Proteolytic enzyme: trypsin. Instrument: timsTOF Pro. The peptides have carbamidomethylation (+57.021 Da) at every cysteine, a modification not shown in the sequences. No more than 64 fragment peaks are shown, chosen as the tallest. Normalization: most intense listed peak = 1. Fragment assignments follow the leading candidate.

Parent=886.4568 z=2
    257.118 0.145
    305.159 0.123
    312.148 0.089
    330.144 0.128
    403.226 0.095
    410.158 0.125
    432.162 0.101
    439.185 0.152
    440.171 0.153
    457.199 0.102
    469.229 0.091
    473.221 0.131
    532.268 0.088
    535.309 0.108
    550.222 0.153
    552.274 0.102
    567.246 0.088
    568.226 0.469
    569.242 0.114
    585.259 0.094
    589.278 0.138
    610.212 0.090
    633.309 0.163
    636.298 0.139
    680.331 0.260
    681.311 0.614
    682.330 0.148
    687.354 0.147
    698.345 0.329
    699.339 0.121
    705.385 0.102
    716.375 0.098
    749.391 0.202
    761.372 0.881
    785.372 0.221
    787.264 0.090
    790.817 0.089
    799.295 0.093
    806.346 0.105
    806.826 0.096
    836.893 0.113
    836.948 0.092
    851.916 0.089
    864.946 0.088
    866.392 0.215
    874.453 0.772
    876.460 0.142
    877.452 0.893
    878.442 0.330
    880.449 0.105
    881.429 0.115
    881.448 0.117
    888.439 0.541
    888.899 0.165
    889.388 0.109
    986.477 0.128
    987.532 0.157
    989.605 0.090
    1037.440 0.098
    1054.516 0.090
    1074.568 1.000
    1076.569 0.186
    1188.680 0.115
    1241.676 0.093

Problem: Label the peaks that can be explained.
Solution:
- 403.226: y3 +VER
- 532.268: y4 +E
- 633.309: y5 +T
- 761.372: y6 +Q
- 874.453: y7 +L
- 987.532: y8 +I
- 1074.568: y9 +S
- 257.118: b2 +QQ
- 457.199: b4 +AE
- 585.259: b5 +Q
- 698.345: b6 +I
- 785.372: b7 +S
- 749.391: y13-H2O^2
- 439.185: b4-H2O
- 440.171: b4-NH3
- 567.246: b5-H2O
- 568.226: b5-NH3
- 680.331: b6-H2O
- 681.311: b6-NH3
- 880.449: b8-H2O
- 881.429: b8-NH3
- 877.452: precursor-H2O^2
- 881.448: b8-H2O iso1

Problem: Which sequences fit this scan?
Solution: QQAEQISILQTEVER
Match confidence: 99%

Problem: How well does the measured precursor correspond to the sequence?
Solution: Calculated m/z 886.4629 implies an error of -6.8 ppm.

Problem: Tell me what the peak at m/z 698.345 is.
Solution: m/z 698.345 corresponds to b6, i.e. the first 6 residues (QQAEQI), charge 1+.

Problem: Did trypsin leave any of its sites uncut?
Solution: Zero.

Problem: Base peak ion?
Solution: m/z 1074.568 is y9: the last 9 residues (SILQTEVER), charge 1+.